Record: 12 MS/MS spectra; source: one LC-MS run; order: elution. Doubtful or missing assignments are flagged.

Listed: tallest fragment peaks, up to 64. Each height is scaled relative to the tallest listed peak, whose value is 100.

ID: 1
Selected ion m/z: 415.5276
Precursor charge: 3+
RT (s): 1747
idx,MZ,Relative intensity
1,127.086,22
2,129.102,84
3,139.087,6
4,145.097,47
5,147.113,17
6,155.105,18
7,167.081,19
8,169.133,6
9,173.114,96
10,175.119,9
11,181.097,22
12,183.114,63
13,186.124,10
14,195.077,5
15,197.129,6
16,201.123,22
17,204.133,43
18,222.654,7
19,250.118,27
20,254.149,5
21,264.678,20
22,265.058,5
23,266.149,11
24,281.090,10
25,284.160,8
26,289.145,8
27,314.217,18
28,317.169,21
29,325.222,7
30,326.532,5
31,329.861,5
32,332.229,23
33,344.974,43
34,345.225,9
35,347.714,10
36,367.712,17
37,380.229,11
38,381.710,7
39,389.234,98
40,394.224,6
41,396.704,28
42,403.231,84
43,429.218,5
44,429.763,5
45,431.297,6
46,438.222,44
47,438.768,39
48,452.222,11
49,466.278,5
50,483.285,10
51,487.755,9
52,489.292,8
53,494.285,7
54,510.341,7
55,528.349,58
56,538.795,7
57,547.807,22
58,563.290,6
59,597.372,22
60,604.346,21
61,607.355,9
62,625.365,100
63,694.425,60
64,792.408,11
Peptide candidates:
  ATVT(ph)PS(ph)PVKGK, probability 95%
Protein's organism: Homo sapiens
Stretches of unproven order: A1-T4, P5-S6
Explained peaks:
129.102: y1-H2O
694.425: y7-H3PO4
528.349: y5
145.097: a2
438.222: y8-H3PO4++
204.133: y2
396.704: y7++
332.229: y3
597.372: y6-H3PO4
264.678: y5++
314.217: y3-H2O
147.113: y1
792.408: y7
186.124: y2-H2O
347.714: y7-H3PO4++
487.755: y9-H3PO4++
325.222: int. PVK
431.297: y4
254.149: b3-H2O

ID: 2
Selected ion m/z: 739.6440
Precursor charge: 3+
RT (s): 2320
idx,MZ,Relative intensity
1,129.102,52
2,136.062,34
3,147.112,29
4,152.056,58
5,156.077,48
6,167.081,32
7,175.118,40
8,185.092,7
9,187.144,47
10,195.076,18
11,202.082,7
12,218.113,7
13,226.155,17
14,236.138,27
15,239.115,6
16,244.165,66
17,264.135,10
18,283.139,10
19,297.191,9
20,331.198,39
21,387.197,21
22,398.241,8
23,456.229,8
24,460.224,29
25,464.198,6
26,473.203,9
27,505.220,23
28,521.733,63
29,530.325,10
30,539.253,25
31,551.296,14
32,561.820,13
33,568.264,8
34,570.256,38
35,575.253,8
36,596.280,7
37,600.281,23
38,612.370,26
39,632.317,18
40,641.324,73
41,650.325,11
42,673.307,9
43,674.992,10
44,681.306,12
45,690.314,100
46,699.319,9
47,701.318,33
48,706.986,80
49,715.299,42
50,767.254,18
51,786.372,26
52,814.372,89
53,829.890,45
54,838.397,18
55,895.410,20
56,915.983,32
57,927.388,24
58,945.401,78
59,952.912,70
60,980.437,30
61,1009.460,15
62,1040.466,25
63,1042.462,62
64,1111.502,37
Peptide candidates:
  (ac)-ASEDNRVPS(ph)PPPTGDDGGGGGR, probability 90%
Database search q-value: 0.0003
Protein's organism: Homo sapiens
Stretches of unproven order: A1-R6, P8-S9, P12-D15
Explained peaks:
814.372: b7
706.986: parent-H3PO4+++
945.401: y11
521.733: y12++
1042.462: y12
715.299: b6
175.118: y1
570.256: y13++
980.437: b9-H3PO4
460.224: y6
786.372: a7
539.253: b10-H3PO4++
927.388: y11-H2O
895.410: y19-H3PO4++
473.203: y11++
575.253: y7
464.198: y11-H2O++

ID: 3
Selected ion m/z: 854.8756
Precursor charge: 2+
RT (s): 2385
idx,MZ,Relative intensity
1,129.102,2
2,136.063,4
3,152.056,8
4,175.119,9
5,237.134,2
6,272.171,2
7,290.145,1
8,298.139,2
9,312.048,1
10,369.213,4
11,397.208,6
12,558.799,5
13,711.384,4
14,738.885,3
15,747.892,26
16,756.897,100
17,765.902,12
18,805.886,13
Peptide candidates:
  (pyro)-QSVVY(ph)GGKS(ph)TIRDR, probability 35%
  (pyro)-QSVVYGGKS(ph)T(ph)IRDR, probability 30%
  (pyro)-QSVVY(ph)GGKST(ph)IRDR, probability 20%
Localization is not certain.
Protein's organism: Homo sapiens
Explained peaks, taking the likeliest candidate:
805.886: parent-H3PO4++
175.119: y1
397.208: b4
369.213: a4
298.139: b3
290.145: y2

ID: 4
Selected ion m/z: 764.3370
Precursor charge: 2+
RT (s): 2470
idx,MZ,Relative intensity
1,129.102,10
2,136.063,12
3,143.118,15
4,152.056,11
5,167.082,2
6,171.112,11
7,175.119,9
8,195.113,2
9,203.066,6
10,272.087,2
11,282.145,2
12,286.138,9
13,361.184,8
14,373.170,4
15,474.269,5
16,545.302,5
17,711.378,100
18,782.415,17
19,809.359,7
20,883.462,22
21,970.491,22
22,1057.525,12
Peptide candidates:
  GLDSSSTAPS(ph)ALGER, probability 99%
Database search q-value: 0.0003
Protein's organism: Homo sapiens
Stretches of unproven order: G1-L2, S5-A8, P9-S10, G13-E14
Explained peaks:
711.378: y7-H3PO4
970.491: y10-H3PO4
883.462: y9-H3PO4
782.415: y8-H3PO4
143.118: a2
1057.525: y11-H3PO4
171.112: b2
175.119: y1
286.138: b3
361.184: y3
809.359: y7
203.066: int. DS
545.302: y5
474.269: y4
373.170: b4

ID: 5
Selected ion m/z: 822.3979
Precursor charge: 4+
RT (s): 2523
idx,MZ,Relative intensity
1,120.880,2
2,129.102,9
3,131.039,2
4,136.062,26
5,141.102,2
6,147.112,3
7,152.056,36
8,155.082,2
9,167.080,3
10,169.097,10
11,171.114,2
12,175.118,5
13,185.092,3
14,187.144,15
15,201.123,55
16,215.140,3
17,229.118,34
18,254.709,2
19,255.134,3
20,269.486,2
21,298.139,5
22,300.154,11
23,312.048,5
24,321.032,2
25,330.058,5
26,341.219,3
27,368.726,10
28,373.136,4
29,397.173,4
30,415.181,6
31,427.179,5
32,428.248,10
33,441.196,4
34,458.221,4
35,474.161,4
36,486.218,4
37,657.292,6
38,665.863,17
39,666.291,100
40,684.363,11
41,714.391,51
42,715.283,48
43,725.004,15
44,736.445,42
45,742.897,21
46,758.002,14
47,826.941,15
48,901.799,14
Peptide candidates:
  DLADAPAEELQEKGS(ph)PAGPPPSQGQPAARPPK, probability 90%
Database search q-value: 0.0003
Protein's organism: Homo sapiens
Stretches of unproven order: D1-L2, P6-S15, P16-A17, P20-Q25, P26-R29
Explained peaks:
201.123: a2
714.391: y14++
736.445: y7
229.118: b2
742.897: y15++
665.863: y13++
826.941: y17++
300.154: b3
368.726: y7++
169.097: int. AP
129.102: y1-H2O
415.181: b4
427.179: int. PAEE
298.139: int. PAE
486.218: b5
458.221: a5
397.173: b4-H2O
341.219: y3
185.092: int. PS
147.112: y1
167.080: int. PS-H2O
141.102: int. AP-CO
171.114: y3++
155.082: int. GP

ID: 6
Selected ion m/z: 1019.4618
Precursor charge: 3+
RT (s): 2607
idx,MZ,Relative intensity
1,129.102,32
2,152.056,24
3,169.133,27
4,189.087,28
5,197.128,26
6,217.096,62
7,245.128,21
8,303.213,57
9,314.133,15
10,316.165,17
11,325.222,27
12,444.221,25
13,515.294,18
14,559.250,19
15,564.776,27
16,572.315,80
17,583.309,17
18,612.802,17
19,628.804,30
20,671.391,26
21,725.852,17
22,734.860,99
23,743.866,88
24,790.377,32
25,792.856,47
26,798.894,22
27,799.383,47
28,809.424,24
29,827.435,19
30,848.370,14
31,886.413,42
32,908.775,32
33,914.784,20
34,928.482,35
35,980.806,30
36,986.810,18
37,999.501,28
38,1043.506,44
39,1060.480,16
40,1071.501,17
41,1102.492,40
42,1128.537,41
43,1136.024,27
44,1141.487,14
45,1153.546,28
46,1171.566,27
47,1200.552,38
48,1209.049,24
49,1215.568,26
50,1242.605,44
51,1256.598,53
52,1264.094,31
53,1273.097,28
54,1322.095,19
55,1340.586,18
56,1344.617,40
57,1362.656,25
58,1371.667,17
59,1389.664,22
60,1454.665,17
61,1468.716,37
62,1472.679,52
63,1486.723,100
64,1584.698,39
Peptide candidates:
  SEPVKEESSELEQPFAQDTSS(ph)VGPDRK, probability 50%
  SEPVKEESSELEQPFAQDTS(ph)SVGPDRK, probability 45%
Localization is not certain.
Explained peaks, taking the likeliest candidate:
1486.723: y14-H3PO4
743.866: y14-H3PO4++
572.315: y5
303.213: y2
1472.679: b13
799.383: b7
792.856: y14++
1043.506: y10-H3PO4
1242.605: y12-H3PO4
886.413: b8
1102.492: b10
1344.617: b12
1584.698: y14
928.482: y9-H3PO4
129.102: y1-H2O
189.087: a2
325.222: int. PVK
1171.566: y11-H3PO4
169.133: int. PV-CO
671.391: y6
1215.568: b11
197.128: int. PV
444.221: int. QPFA
1389.664: y13-H3PO4
245.128: int. PF
559.250: int. PFAQD
827.435: y8-H3PO4
515.294: y4
986.810: parent-H3PO4+++
1340.586: y12
316.165: int. PFA
1371.667: y25-H3PO4++
1454.665: b13-H2O
583.309: int. PVKEE
314.133: b3
848.370: y15-NH3++
1141.487: y10

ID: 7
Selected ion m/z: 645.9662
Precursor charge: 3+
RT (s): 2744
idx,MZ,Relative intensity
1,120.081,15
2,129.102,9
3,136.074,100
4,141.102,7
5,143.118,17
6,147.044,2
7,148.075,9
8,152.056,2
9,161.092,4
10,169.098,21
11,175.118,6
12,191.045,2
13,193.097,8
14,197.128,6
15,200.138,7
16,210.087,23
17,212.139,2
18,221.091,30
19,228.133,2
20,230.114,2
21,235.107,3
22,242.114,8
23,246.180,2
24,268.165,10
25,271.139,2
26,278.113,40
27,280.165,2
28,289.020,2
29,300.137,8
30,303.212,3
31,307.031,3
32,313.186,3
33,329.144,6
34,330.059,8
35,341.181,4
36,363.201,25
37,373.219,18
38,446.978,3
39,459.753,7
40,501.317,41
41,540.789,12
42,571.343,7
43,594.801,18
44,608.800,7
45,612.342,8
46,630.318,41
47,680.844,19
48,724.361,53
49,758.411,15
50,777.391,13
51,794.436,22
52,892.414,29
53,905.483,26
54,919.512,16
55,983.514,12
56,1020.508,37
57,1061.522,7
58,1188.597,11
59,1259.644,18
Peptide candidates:
  KYGGISTAS(ph)VDFEQPTR, probability 50%
  KYGGIS(ph)TASVDFEQPTR, probability 20%
  KYGGIST(ph)ASVDFEQPTR, probability 15%
  another sequence or form, probability 15%
Localization is not certain.
Protein's organism: Homo sapiens
Explained peaks, taking the likeliest candidate:
136.074: imm. Y
630.318: y5
278.113: int. YGG
892.414: y7
373.219: y3
120.081: imm. F
777.391: y6
1061.522: b11-H3PO4
175.118: y1
228.133: int. GGI

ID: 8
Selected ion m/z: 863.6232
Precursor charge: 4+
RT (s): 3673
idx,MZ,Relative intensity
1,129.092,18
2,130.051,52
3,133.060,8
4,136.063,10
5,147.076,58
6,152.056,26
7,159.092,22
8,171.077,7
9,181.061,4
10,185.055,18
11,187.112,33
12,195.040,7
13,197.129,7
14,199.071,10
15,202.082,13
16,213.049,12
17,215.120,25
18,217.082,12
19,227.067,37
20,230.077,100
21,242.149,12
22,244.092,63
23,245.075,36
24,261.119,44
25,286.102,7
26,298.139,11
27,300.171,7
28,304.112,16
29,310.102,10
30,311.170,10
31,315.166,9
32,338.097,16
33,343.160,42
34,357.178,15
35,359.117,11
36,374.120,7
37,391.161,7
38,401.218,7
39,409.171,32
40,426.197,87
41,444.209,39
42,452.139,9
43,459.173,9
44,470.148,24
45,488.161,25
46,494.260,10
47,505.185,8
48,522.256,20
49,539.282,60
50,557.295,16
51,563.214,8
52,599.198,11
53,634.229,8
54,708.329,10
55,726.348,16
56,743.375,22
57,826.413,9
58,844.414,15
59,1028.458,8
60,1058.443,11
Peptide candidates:
  DNLTLWTSDMQGDGEEQNKEALQDVEDENQ, probability 90%
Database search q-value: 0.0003
Protein's organism: Homo sapiens
Stretches of unproven order: D1-N2, S8-V25, D27-E28
Explained peaks:
230.077: b2
426.197: b4-H2O
244.092: y2-NH3
539.282: b5-H2O
147.076: y1
130.051: y1-NH3
261.119: y2
343.160: b3
444.209: b4
227.067: int. ED-H2O
245.075: int. ED
488.161: y4-NH3
743.375: b6
159.092: imm. W
557.295: b5
726.348: b6-NH3
304.112: int. TSD
844.414: b7
357.178: int. LQD
202.082: a2
213.049: b2-NH3
217.082: int. ED-CO
242.149: int. LQ
359.117: int. DEN
315.166: a3
826.413: b7-H2O
459.173: int. DVED
505.185: y4
1028.458: b9-H2O
634.229: y5
374.120: int. EDE
401.218: int. TLW
286.102: int. TSD-H2O
300.171: int. LW

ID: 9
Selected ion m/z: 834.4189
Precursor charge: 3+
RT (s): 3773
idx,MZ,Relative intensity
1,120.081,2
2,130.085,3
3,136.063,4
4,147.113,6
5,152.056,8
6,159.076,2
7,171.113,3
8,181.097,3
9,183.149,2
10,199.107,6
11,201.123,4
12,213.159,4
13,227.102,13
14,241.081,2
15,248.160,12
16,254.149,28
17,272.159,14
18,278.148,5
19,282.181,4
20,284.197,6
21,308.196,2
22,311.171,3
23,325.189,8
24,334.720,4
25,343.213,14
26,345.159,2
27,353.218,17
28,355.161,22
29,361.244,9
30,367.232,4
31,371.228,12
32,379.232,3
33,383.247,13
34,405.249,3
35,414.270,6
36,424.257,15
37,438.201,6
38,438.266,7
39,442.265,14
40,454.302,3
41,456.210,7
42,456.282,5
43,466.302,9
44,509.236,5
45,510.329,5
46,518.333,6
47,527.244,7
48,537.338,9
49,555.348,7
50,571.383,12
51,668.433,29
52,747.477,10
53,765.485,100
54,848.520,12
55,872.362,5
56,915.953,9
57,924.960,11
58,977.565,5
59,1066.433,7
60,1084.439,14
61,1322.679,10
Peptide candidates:
  ASLVALPEQTASEEET(ph)PPPLLTK, probability 90%
  ASLVALPEQTAS(ph)EEETPPPLLTK, probability 5%
Localization is not certain.
Protein's organism: Homo sapiens
Stretches of unproven order: A1-S2, P7-T16, P19-L20
Explained peaks, taking the likeliest candidate:
765.485: y7
668.433: y6
254.149: b3-H2O
355.161: int. PEQ
353.218: b4-H2O
424.257: b5-H2O
272.159: b3
442.265: b5
383.247: y7++
227.102: int. PE
371.228: b4
571.383: y5
848.520: y8-H3PO4
248.160: y2
924.960: y17-H3PO4++
1322.679: y12-H3PO4
747.477: y7-H2O
361.244: y3
537.338: b6-H2O
527.244: int. PEQTA
555.348: b6
456.210: int. PEQT
414.270: a5
147.113: y1
284.197: int. LVA
518.333: int. PPPLL
199.107: int. PE-CO
977.565: y9-H3PO4
201.123: int. SL
282.181: int. ALP
334.720: y6++
213.159: int. LV
405.249: int. PPPL
171.113: int. VA
130.085: y1-NH3
159.076: b2
308.196: int. PPL

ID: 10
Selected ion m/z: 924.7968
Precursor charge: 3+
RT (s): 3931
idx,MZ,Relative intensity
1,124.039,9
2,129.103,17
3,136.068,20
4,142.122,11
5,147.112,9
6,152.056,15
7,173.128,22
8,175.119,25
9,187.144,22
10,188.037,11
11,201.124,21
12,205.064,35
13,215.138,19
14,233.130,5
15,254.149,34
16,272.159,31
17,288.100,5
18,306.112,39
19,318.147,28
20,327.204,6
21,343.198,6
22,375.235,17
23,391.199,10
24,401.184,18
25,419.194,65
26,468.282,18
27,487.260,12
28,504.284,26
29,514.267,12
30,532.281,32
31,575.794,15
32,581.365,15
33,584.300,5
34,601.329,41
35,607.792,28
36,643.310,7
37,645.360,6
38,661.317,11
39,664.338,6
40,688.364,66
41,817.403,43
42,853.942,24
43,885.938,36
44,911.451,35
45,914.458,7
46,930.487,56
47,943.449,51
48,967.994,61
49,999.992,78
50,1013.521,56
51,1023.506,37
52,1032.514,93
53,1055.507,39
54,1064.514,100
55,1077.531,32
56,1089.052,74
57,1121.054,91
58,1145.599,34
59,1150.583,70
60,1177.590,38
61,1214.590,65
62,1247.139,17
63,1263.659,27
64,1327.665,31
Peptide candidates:
  ITGM(ox)LLEIDNSELLHM(ox)LESPESLR, probability 99%
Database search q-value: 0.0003
Stretches of unproven order: I1-T2, N10-L13, S22-L23
Explained peaks:
1064.514: y18++
1032.514: y18-CH4SO++
1121.054: y19++
999.992: y17++
1089.052: y19-CH4SO++
1150.583: y10-CH4SO
688.364: y6
1214.590: y10
419.194: b4
967.994: y17-CH4SO++
1013.521: y9-CH4SO
930.487: y8
943.449: y16++
817.403: y7
601.329: y5
306.112: int. TGM(ox)
1055.507: y18-H2O++
1177.590: y20++
885.938: y15++
911.451: y16-CH4SO++
205.064: int. GM(ox)
1145.599: y20-CH4SO++
254.149: b3-H2O
1077.531: y9
532.281: b5
1327.665: y11
272.159: b3
607.792: y10++
318.147: int. GM(ox)L
1263.659: y11-CH4SO
504.284: y4
175.119: y1
853.942: y15-CH4SO++
187.144: a2
173.128: int. SL-CO
201.124: int. SL
215.138: b2
401.184: b4-H2O
468.282: b5-CH4SO
375.235: y3
575.794: y10-CH4SO++
581.365: b6-CH4SO
514.267: b5-H2O
391.199: a4
664.338: y11++
645.360: b6
288.100: int. TGM(ox)-H2O
584.300: y5-NH3

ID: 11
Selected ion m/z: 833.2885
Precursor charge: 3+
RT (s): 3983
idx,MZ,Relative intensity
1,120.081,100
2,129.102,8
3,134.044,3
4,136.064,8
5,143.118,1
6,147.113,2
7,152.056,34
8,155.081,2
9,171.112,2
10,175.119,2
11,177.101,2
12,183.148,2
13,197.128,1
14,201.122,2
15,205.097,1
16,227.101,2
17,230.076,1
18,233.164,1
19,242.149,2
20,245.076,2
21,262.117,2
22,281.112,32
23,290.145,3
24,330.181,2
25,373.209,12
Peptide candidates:
  DEKKEES(ph)EES(ph)DDDM(ox)GFGLFD, probability 40%
  another sequence or form, probability 60%
Explained peaks:
120.081: imm. F
281.112: y2
134.044: y1
171.112: int. GL
245.076: b2
262.117: int. GFG
177.101: int. GF-CO
205.097: int. GF
143.118: int. GL-CO

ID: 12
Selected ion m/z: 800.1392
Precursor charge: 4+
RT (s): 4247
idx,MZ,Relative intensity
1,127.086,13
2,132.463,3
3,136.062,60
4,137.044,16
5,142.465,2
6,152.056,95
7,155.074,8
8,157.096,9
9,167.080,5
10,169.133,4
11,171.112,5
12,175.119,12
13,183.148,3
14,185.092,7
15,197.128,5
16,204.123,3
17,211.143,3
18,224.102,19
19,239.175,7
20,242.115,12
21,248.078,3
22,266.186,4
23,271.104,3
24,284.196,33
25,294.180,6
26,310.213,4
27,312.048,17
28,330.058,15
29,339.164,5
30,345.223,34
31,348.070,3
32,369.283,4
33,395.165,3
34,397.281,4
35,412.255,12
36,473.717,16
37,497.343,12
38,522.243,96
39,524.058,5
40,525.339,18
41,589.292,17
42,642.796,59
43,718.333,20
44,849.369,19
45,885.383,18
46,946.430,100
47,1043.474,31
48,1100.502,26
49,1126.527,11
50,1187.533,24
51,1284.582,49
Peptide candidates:
  LGLLGALMAEDGVRGS(ph)PPVPSGPPMEEDGLR, probability 90%
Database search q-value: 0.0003
Protein's organism: Homo sapiens
Stretches of unproven order: L1-G2, G5-A6, L7-V19, E27-D28, G29-L30
Explained peaks:
946.430: y8
522.243: y9++
642.796: y12++
1284.582: y12
345.223: y3
284.196: b3
1043.474: y9
1100.502: y10
1187.533: y11
718.333: y6
849.369: y7
224.102: int. PSG-H2O
525.339: b6
589.292: y5
473.717: y8++
242.115: int. PSG
497.343: a6
175.119: y1
157.096: int. GV
185.092: int. PS
294.180: int. PPV
197.128: int. PV
167.080: int. PS-H2O
171.112: b2
339.164: int. PSGP
169.133: int. PV-CO
369.283: a4
397.281: b4
266.186: b3-H2O

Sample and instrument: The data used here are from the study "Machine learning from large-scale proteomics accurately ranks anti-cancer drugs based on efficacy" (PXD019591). The sample originates from Homo sapiens. Sample conditions: material: cancer cell line. The proteins were cleaved with trypsin. Instrument for these spectra: Q Exactive Plus.